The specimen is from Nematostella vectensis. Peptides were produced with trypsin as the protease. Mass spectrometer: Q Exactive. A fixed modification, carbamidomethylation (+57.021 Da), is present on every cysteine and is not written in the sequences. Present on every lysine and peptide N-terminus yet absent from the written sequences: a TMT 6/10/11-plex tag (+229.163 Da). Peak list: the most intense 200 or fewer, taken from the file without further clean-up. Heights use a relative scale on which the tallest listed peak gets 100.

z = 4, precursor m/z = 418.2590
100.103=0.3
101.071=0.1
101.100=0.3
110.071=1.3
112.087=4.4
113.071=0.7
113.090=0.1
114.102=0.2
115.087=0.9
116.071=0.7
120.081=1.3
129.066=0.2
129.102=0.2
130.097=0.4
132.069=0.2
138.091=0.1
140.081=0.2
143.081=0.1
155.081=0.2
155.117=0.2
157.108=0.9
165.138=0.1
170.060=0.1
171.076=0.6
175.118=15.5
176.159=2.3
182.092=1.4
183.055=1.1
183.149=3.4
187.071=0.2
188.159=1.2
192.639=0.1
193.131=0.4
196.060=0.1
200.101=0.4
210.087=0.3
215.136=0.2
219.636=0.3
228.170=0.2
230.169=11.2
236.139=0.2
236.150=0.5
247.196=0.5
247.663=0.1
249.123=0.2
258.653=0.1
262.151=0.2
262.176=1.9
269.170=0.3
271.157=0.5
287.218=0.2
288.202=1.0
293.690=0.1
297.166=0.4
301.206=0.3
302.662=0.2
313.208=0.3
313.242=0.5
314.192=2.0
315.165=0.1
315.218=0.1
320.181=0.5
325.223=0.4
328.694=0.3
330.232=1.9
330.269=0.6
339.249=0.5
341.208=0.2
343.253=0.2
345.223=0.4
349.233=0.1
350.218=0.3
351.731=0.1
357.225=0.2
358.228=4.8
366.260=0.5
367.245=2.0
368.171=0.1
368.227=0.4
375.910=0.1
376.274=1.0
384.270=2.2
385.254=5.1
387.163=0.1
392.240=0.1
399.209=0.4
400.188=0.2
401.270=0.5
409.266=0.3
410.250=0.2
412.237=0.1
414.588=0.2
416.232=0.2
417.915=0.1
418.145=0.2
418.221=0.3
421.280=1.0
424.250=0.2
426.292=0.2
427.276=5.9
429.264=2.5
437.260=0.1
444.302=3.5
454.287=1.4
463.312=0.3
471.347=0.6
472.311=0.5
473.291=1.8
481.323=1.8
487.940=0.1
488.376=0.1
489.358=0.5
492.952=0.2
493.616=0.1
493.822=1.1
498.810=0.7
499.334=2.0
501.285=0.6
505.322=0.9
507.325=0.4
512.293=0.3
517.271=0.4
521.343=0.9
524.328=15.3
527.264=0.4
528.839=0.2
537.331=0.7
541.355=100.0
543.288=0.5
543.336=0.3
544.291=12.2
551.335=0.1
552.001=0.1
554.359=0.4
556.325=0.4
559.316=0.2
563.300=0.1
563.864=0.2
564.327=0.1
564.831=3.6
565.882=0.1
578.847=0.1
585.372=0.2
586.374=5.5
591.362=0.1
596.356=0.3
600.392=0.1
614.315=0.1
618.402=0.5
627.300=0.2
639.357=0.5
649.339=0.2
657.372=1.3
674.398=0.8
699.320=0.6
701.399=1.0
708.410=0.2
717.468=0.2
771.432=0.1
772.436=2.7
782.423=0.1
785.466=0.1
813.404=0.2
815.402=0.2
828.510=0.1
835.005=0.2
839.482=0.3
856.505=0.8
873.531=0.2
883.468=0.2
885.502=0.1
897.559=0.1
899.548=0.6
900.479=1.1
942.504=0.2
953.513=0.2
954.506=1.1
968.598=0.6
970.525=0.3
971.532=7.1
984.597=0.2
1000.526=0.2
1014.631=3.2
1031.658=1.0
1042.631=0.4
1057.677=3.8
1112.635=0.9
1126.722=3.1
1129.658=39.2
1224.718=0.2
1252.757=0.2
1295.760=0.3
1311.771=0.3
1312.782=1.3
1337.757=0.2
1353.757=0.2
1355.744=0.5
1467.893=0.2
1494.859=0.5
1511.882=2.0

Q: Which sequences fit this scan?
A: QADLKDPLRR - very strong, 99%

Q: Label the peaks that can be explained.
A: 175.12 y1 +R; 444.30 y3 +LR; 541.36 y4 +P; 328.69 y5++ +D; 507.33 y6++ +K; 1126.72 y7 +L; 563.86 y7++; 414.59 y8+++ +D; 1312.78 y9 +A; 358.23 b1 +Q; 429.26 b2 +A; 544.29 b3 +D; 657.37 b4 +L; 1014.63 b5 +K; 1129.66 b6 +D; 157.11 y1-H2O; 313.21 y2-H2O; 314.19 y2-NH3; 426.29 y3-H2O; 427.28 y3-NH3; 524.33 y4-NH3; 320.18 y5-NH3++; 1224.72 y8-NH3; 1295.76 y9-NH3; 412.24 b2-NH3; 527.26 b3-NH3; 498.81 b5-H2O++; 1112.64 b6-NH3; 556.33 b6-H2O++; 330.23 a1; 401.27 a2; 187.07 internal AD; 367.25 internal PLR; 471.35 internal LK; 473.29 internal KD; 586.37 internal DLK; 701.40 internal DLKD; 101.07 immonium Q; 112.09 immonium R-NH3; 230.17 intact tag; 113.09 immonium R-NH3 M+1

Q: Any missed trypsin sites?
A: 2, C-terminal to K5 and R9.

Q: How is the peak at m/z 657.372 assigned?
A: It is b4 at m/z 657.372: the first 4 residues (QADL), charge 1+.

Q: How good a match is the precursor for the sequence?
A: Theory gives m/z 418.2583; the error is then +1.7 ppm.

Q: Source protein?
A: Catenin alpha (NEMVEDRAFT_v1g82641, A7RIF5), residues 180 to 189.